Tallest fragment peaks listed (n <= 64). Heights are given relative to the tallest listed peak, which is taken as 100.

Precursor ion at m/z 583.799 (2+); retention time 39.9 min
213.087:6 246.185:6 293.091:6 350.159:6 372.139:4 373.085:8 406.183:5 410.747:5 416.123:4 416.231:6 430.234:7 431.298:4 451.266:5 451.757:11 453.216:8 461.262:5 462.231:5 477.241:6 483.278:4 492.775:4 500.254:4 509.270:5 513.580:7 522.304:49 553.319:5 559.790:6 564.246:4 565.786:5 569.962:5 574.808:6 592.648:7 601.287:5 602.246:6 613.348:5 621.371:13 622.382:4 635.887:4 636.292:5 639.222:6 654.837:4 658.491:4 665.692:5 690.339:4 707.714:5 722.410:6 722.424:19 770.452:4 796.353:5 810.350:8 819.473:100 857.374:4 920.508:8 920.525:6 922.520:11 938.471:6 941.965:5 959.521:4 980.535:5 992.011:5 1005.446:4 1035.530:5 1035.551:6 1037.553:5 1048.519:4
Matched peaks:
y7 819.473
y4 522.304
y6 722.424
y5 621.371
y8-H2O++ 451.757
y9 1035.551
y8 920.525
y3 451.266
y9-H2O++ 509.270
Candidates, best first:
* MDTPTVAYLR (99%)
Chemical formula: C51H83N13O16S
Matched intensity: 42%
Protein match: Elongation factor 2 (NEF87_004973, A0ABY6HYS0)
Taxon: Candidatus Lokiarchaeum
Measured neutral mass: 1165.583 Da

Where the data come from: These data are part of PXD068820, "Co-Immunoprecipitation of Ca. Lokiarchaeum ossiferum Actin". Taxon: Candidatus Lokiarchaeum ossiferum. Conditions of this sample: material: formaldehyde-crosslinked cell lysate; treatment: IgG beads (control); extract: immunoprecipitation, on-bead digest. Peptides were generated by digestion with trypsin. Source instrument: timsTOF HT.